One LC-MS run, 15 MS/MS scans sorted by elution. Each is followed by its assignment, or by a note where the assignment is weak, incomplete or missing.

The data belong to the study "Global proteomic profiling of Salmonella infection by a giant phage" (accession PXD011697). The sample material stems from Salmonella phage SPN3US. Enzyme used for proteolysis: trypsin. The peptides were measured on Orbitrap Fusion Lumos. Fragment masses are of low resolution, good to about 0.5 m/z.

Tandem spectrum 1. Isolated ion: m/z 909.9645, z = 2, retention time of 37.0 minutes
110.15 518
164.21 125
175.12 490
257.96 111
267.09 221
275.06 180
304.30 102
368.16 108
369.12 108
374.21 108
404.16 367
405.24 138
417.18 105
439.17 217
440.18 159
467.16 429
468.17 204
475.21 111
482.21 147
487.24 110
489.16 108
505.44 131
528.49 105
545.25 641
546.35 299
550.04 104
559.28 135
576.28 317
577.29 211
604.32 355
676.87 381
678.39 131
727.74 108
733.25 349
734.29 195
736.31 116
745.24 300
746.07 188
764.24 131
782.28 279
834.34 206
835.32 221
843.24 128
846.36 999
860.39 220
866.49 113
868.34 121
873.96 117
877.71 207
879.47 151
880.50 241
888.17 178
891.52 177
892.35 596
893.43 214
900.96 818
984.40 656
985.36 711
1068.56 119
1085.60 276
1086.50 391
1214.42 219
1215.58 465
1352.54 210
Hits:
* VTEHHETPGLGDKIER with an M+1 precursor (0.99)
Measured neutral mass: 1817.914 Da (M+1 peak); Stretches of unproven order: V1-E3, P8-D12
Assignments: 110.15 [immonium H], 175.12 [y1], 304.30 [y2], 417.18 [y3], 439.17 [a4], 467.16 [b4], 545.25 [y4], 546.35 [y4 13C], 576.28 [a5], 604.32 [b5], 733.25 [b6], 734.29 [b6 13C], 745.24 [y13++], 834.34 [b7], 984.40 [y9], 1068.56 [y10-NH3], 1085.60 [y10], 1214.42 [y11]

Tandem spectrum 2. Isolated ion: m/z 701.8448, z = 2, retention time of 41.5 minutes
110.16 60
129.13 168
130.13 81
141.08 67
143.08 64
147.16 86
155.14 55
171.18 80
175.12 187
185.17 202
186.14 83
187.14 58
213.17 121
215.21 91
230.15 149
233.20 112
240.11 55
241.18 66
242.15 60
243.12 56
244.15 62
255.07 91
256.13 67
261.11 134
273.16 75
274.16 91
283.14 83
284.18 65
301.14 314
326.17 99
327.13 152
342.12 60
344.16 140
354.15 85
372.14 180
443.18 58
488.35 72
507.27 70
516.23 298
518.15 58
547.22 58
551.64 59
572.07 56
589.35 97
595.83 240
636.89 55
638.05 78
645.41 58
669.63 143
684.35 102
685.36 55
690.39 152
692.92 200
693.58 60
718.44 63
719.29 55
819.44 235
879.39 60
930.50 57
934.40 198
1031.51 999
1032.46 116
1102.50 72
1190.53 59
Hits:
* AGGDAPDQ(deam)TTTIVR (0.99)
Measured neutral mass: 1401.675 Da; Stretches of unproven order: A1-G2, G3-D4, T11-I12
Assignments: 129.13 [b2], 175.12 [y1], 273.16 [a4], 274.16 [y2], 283.14 [b4-H2O], 301.14 [b4], 344.16 [a5], 354.15 [b5-H2O], 372.14 [b5], 488.35 [y4], 507.27 [y9-H2O++], 516.23 [y9++], 589.35 [y5], 690.39 [y6], 692.92 [precursor-H2O++], 819.44 [y7], 934.40 [y8], 1031.51 [y9], 1032.46 [y9 13C], 1102.50 [y10]

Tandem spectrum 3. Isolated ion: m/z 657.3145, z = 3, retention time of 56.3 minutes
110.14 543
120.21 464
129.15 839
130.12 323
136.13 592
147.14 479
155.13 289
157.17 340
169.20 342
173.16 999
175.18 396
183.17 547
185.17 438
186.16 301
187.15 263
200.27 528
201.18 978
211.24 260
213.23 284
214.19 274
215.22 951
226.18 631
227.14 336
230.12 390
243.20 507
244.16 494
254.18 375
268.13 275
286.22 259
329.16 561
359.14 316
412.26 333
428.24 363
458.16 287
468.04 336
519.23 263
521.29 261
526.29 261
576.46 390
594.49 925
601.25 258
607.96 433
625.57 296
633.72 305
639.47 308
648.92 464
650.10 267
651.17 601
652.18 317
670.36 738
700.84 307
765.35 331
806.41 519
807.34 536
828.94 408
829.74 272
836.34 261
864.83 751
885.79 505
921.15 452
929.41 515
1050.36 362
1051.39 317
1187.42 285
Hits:
* IEDNVVIHEN(deam)GVENMTR (0.95)
Measured neutral mass: 1968.922 Da; Stretches of unproven order: N4-V5, E9-N10, G11-E13, N14-T16
Assignments: 110.14 [immonium H], 157.17 [y1-H2O], 175.18 [y1], 215.22 [a2], 243.20 [b2], 286.22 [b5++], 521.29 [y4], 594.49 [y10++], 651.17 [y11++], 670.36 [b6], 806.41 [y7], 807.34 [y14++], 864.83 [y15++], 929.41 [y16++], 1050.36 [y9], 1187.42 [y10]

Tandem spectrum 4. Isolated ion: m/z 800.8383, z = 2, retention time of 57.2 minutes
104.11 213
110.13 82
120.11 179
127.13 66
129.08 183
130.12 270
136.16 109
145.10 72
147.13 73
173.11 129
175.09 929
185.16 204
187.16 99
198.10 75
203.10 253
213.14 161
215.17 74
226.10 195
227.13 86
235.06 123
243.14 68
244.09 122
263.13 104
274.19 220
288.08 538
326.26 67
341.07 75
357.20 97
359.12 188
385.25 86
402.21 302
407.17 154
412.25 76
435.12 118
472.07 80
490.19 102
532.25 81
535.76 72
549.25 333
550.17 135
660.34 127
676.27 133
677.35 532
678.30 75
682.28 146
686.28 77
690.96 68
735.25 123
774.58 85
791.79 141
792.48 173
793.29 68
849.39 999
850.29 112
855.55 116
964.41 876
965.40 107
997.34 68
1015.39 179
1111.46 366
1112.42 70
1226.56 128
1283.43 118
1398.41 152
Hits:
* MAN(deam)GDFDGDQFQVR (0.99)
Protein match: Putative DNA-directed RNA polymerase beta subunit 1 (SPN3US_0023, G5DEB6); Protein's organism: Salmonella phage; Measured neutral mass: 1599.662 Da; Stretches of unproven order: M1-A2, G8-D9, V13-R14
Assignments: 120.11 [immonium F], 175.09 [y1 or a2], 185.16 [b2-H2O], 203.10 [b2], 274.19 [y2], 357.20 [b4-H2O], 385.25 [y3-NH3], 402.21 [y3], 472.07 [b5-H2O], 490.19 [b5], 532.25 [y4-NH3], 549.25 [y4], 550.17 [y4 13C], 660.34 [y5-NH3], 677.35 [y5], 678.30 [y5 13C], 690.96 [y12-H2O++], 735.25 [y13++ or b7-NH3], 791.79 [precursor-H2O++], 849.39 [y7], 850.29 [y7 13C], 964.41 [y8], 965.40 [y8 13C], 1111.46 [y9], 1112.42 [y9 13C], 1226.56 [y10], 1283.43 [y11]

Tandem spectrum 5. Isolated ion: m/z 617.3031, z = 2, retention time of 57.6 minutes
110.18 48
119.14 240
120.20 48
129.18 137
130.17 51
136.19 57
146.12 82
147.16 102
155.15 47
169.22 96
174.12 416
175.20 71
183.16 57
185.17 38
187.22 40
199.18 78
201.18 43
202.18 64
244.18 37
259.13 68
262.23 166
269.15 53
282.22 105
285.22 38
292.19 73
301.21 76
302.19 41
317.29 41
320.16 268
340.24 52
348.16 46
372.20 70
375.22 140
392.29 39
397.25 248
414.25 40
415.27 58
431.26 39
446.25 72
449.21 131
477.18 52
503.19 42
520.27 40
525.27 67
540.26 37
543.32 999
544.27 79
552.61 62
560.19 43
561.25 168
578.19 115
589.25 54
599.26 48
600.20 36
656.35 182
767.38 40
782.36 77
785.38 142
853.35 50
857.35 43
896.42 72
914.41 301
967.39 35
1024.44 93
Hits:
* TW(diox)EEIPALDK (0.90)
Protein match: Maltose/maltodextrin-binding periplasmic protein (malE, P0AEX9); Protein's organism: Escherichia coli; Measured neutral mass: 1232.592 Da; Stretches of unproven order: T1-W2
Assignments: 129.18 [y1-H2O], 147.16 [y1], 244.18 [y2-H2O], 262.23 [y2], 292.19 [a2], 320.16 [b2], 375.22 [y3], 431.26 [b3-H2O], 446.25 [y4], 449.21 [b3], 525.27 [y5-H2O], 543.32 [y5], 544.27 [y5 13C], 560.19 [b4-H2O], 578.19 [b4], 656.35 [y6], 767.38 [y7-H2O], 785.38 [y7], 896.42 [y8-H2O], 914.41 [y8]

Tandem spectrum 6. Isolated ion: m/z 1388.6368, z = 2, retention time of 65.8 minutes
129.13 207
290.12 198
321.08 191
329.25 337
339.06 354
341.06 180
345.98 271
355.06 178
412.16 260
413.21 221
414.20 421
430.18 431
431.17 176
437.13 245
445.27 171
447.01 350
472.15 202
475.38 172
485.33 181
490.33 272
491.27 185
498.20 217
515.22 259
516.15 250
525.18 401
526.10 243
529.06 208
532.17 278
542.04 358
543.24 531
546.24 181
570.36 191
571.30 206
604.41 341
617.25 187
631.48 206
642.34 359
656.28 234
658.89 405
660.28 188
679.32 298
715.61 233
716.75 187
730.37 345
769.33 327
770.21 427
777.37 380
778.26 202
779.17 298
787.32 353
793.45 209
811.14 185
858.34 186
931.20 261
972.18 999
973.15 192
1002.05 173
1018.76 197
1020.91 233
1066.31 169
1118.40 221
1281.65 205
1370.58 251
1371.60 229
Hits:
* QGC(cam)TIVQPLDM(ox)EVGAGTSHPMTC(cam)LR with an M+2 precursor (0.55)
Measured neutral mass: 2775.259 Da (M+2 peak)
Assignments: 345.98 [b3], 430.18 [y3-H2O], 447.01 [b4], 532.17 [a5 or y4-NH3], 542.04 [b5-H2O], 543.24 [b5-NH3], 769.33 [b7-H2O], 770.21 [b7-NH3], 777.37 [y6], 778.26 [y6 13C], 787.32 [b7], 1370.58 [b12-H2O], 1371.60 [b12-H2O 13C]

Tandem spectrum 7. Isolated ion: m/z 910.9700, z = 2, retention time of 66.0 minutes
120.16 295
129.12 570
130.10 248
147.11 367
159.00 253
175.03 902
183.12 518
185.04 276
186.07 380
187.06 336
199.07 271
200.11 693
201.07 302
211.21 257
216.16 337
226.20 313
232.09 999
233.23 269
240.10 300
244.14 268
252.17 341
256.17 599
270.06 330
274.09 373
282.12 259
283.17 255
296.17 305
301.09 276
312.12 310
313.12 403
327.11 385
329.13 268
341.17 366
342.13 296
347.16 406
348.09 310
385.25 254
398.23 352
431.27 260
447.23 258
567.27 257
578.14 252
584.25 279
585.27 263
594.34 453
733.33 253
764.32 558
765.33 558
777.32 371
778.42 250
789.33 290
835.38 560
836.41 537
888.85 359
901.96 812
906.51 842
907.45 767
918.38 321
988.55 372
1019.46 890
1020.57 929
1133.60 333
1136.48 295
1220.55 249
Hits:
* AQTNADSIIAAGIYGAQR with an M+1 precursor (0.98)
Measured neutral mass: 1819.925 Da (M+1 peak); Stretches of unproven order: A1-Q2, N4-S7, G12-I13, G15-Q17
Assignments: 175.03 [y1], 200.11 [b2], 301.09 [b3], 431.27 [y4], 567.27 [y11++], 584.25 [b6-NH3], 594.34 [y5], 764.32 [y7], 835.38 [y8], 906.51 [y9], 1019.46 [y10]

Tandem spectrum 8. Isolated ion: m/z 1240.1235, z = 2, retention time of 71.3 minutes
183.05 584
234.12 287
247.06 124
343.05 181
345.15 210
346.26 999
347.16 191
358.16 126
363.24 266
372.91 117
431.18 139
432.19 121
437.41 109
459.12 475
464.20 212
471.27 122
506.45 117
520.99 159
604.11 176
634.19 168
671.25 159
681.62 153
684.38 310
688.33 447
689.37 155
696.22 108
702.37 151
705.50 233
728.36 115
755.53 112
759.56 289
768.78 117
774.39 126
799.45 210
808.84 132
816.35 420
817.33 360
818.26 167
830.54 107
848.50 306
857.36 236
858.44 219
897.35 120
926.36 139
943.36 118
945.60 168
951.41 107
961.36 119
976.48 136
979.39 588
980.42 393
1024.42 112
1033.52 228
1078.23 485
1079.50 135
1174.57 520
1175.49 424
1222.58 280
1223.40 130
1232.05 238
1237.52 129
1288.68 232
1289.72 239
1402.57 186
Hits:
* (+26)-VGYINDQYVLNPTQDELKESK (0.90)
Measured neutral mass: 2478.232 Da; Stretches of unproven order: V1-G2, N5-D6, D15-E16, L17-K18, S20-K21
Assignments: 183.05 [b2], 234.12 [y2], 345.15 [y3-H2O], 346.26 [b3], 363.24 [y3], 431.18 [a4], 459.12 [b4], 604.11 [y5], 671.25 [b6-NH3], 688.33 [b6], 689.37 [b6 13C], 799.45 [b7-NH3], 816.35 [b7], 848.50 [y7], 951.41 [a8], 961.36 [b8-H2O], 976.48 [y8], 979.39 [b8], 980.42 [b8 13C], 1078.23 [b9], 1174.57 [y10], 1175.49 [y10 13C], 1288.68 [y11], 1402.57 [b12]

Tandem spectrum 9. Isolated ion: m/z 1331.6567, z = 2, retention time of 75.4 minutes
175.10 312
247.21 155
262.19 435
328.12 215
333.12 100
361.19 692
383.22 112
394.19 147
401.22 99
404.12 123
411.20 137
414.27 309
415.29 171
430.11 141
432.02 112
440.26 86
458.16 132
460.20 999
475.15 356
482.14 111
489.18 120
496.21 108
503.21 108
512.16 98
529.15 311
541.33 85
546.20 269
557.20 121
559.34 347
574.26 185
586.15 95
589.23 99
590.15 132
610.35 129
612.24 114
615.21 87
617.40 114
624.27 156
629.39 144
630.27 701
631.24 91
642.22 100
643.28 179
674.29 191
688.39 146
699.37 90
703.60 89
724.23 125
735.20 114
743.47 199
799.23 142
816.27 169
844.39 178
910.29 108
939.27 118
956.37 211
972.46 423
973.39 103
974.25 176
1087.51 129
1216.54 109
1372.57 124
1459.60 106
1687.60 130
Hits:
* AAGQM(ox)VNQGTPMSGVEDQTIAVVVSR with an M+1 precursor (0.99)
Protein match: Uncharacterized protein (SPN3US_0227, G5DEX0); Protein's organism: Salmonella phage; Measured neutral mass: 2661.299 Da (M+1 peak); Stretches of unproven order: A1-Q4, G9-T10, P11-M12, G14-V15, Q18-T19
Assignments: 175.10 [y1], 262.19 [y2], 328.12 [b4], 361.19 [y3], 458.16 [b5-NH3], 460.20 [y4], 475.15 [b5], 541.33 [y5-H2O], 546.20 [a6], 557.20 [b6-NH3], 559.34 [y5], 574.26 [b6], 630.27 [y6], 631.24 [y6 13C], 688.39 [b7], 743.47 [y7], 799.23 [b8-NH3], 816.27 [b8], 844.39 [y8 or y16++], 956.37 [b10-H2O], 972.46 [y9], 973.39 [y9 13C], 974.25 [b10], 1087.51 [y10], 1216.54 [y11], 1372.57 [y13], 1459.60 [y14]

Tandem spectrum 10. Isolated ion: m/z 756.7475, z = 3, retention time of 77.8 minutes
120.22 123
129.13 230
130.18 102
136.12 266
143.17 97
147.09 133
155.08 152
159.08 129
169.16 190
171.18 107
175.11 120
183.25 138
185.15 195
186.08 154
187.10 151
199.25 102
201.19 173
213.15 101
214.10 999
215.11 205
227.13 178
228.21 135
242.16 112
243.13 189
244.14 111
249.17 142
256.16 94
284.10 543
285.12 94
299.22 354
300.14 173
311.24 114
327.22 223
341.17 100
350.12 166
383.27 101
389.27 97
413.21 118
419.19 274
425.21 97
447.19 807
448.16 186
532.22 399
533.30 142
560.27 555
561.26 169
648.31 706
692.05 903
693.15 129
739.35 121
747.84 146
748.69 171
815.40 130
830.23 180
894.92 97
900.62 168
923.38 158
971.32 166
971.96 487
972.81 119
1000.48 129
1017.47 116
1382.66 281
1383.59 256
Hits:
* GGVIPGEYIPAVDK(cam)GIQEQLK (0.70)
Measured neutral mass: 2267.221 Da
Assignments: 129.13 [y1-H2O], 136.12 [immonium Y], 147.09 [y1], 214.10 [b3], 242.16 [y2-H2O], 243.13 [y2-NH3], 299.22 [a4], 327.22 [b4], 648.31 [y17+++], 692.05 [y12++], 748.69 [y13++], 815.40 [y7], 830.23 [y14++], 894.92 [y15++], 923.38 [y16++], 971.96 [y17++], 1000.48 [y8], 1382.66 [y12], 1383.59 [y12 13C]

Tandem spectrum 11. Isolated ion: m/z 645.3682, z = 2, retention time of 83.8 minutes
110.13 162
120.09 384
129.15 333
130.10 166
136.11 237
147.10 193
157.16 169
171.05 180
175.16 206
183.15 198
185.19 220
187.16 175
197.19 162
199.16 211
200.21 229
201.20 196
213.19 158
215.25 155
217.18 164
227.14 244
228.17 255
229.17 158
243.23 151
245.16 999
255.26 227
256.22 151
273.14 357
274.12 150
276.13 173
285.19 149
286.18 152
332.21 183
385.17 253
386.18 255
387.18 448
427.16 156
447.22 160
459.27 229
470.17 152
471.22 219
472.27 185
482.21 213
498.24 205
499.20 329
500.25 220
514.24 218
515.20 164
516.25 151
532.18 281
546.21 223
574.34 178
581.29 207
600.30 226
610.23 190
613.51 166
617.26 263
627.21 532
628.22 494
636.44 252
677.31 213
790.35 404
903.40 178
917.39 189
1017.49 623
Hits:
* (+26)-FVNILMVDGKK (0.80)
Measured neutral mass: 1288.722 Da
Assignments: 120.09 [immonium F], 147.10 [y1], 245.16 [a2], 273.14 [b2], 332.21 [y3], 387.18 [b3], 447.22 [y4], 482.21 [b4-H2O], 500.25 [b4], 546.21 [y5], 636.44 [precursor-H2O++], 677.31 [y6], 790.35 [y7], 903.40 [y8], 1017.49 [y9]

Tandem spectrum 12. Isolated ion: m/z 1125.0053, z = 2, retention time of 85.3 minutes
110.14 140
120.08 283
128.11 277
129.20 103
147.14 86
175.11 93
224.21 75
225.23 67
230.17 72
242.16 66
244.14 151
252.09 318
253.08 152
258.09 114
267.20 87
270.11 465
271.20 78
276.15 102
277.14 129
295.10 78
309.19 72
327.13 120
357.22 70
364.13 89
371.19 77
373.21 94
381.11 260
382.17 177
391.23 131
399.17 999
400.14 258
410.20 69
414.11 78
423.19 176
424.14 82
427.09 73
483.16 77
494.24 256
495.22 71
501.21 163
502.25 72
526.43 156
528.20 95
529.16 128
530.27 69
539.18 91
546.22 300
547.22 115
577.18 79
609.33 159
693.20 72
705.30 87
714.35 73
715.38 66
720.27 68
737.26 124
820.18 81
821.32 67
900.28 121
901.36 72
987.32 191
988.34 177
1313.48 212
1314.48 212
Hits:
* (ac)-INEFFDQPTQSYQDAFEK (0.80)
Measured neutral mass: 2247.996 Da
Assignments: 120.08 [immonium F], 128.11 [a1], 147.14 [y1], 242.16 [a2], 252.09 [b2-H2O], 258.09 [y2-H2O], 270.11 [b2], 276.15 [y2], 371.19 [a3], 381.11 [b3-H2O], 399.17 [b3], 400.14 [b3 13C], 423.19 [y3], 494.24 [y4], 495.22 [y4 13C], 528.20 [b4-H2O], 529.16 [b4-NH3], 546.22 [b4], 547.22 [b4 13C], 609.33 [y5], 693.20 [b5], 720.27 [y6-NH3], 737.26 [y6], 900.28 [y7], 901.36 [y7 13C], 987.32 [y8], 1313.48 [y11], 1314.48 [y11 13C]

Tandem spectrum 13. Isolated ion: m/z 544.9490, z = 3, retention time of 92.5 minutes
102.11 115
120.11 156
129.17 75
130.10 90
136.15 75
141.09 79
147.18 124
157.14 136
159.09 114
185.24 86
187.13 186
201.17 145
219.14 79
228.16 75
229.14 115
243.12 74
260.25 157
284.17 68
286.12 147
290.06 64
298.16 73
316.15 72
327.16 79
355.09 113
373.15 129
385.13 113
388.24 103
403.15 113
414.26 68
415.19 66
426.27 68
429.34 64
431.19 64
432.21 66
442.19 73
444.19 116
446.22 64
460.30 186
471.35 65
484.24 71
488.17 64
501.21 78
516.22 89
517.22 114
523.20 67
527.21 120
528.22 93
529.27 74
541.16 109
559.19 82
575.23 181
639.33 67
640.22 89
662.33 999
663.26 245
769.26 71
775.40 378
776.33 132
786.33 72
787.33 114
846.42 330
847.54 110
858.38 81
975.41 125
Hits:
* ADVQ(deam)GSVEAISDSLLK (0.90)
Measured neutral mass: 1631.825 Da; Stretches of unproven order: A1-D2, Q4-S6
Assignments: 129.17 [y1-H2O], 130.10 [y1-NH3], 147.18 [y1], 159.09 [a2], 187.13 [b2], 243.12 [y2-NH3], 260.25 [y2], 286.12 [b3], 373.15 [y3], 385.13 [b8-H2O++], 388.24 [y7++], 442.19 [y4-H2O], 444.19 [a5], 460.30 [y4], 488.17 [y9++], 541.16 [b6-H2O], 559.19 [b6], 575.23 [y5], 640.22 [b7-H2O], 662.33 [y6], 663.26 [y6 13C], 769.26 [b8-H2O], 775.40 [y7], 776.33 [y7 13C], 787.33 [b8], 846.42 [y8], 847.54 [y8 13C], 858.38 [b9], 975.41 [y9]

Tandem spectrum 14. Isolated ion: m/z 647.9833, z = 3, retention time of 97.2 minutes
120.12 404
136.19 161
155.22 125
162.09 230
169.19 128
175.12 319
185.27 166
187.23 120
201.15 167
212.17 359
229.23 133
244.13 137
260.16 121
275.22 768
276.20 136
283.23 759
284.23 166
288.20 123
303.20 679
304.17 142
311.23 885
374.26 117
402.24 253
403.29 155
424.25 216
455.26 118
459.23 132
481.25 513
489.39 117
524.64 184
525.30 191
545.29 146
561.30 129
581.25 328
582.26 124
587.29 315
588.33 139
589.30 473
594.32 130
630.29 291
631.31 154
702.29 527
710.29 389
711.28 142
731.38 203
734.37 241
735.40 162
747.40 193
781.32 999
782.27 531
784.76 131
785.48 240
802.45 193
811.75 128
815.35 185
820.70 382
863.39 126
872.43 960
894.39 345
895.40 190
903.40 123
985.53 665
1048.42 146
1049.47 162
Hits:
* (+26)-IYVGQFENAIAEYNER (0.90)
Protein match: Uncharacterized protein (SPN3US_0039, G5DED2); Protein's organism: Salmonella phage; Measured neutral mass: 1940.928 Da; Stretches of unproven order: I1-Y2, Y13-N14
Assignments: 120.12 [immonium F], 136.19 [immonium Y], 175.12 [y1], 275.22 [a2], 303.20 [b2], 304.17 [y2], 374.26 [a3], 402.24 [b3], 459.23 [b4], 489.39 [b8++], 581.25 [y4], 582.26 [y4 13C], 587.29 [b5], 588.33 [b5 13C], 710.29 [y5], 711.28 [y5 13C], 734.37 [b6], 781.32 [y6], 782.27 [y6 13C], 820.70 [y14++], 863.39 [b7], 894.39 [y7], 895.40 [y7 13C], 1048.42 [b9]

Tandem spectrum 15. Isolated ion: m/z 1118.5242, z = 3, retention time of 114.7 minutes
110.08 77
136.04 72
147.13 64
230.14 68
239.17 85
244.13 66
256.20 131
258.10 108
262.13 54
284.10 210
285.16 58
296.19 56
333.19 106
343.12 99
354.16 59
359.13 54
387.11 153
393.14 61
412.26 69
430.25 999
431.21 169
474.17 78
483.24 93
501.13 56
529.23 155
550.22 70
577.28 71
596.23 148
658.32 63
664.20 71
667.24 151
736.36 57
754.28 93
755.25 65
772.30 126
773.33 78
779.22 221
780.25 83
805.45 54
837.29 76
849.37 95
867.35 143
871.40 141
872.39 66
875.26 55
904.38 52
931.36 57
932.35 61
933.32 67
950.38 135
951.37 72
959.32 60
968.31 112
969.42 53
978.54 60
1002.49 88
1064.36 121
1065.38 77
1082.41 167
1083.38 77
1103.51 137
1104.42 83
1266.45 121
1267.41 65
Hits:
* THDEIASLTNPC(cam)EYNDLLYTMVNEVPWK with an M+1 precursor (0.98)
Protein match: Putative virion structural protein 13 (SPN3US_0146, G5DEN9); Protein's organism: Salmonella phage; Measured neutral mass: 3352.551 Da (M+1 peak); Stretches of unproven order: T1-H2, P11-D16
Assignments: 110.08 [immonium H], 136.04 [immonium Y], 147.13 [y1], 239.17 [b2], 333.19 [y2], 354.16 [b3], 387.11 [y6++], 412.26 [y3-H2O], 430.25 [y3], 431.21 [y3 13C], 483.24 [b4], 529.23 [y4], 596.23 [b5], 658.32 [y5], 667.24 [b6], 736.36 [b7-H2O], 754.28 [b7], 772.30 [y6], 773.33 [y6 13C], 849.37 [b8-H2O], 867.35 [b8], 871.40 [y7], 872.39 [y7 13C], 931.36 [b16++], 950.38 [b9-H2O], 951.37 [b9-H2O 13C], 968.31 [b9], 969.42 [b9 13C], 978.54 [b17-H2O++], 1002.49 [y8], 1064.36 [b10-H2O], 1082.41 [b10], 1083.38 [b10 13C], 1103.51 [y9], 1104.42 [y9 13C], 1266.45 [y10], 1267.41 [y10 13C]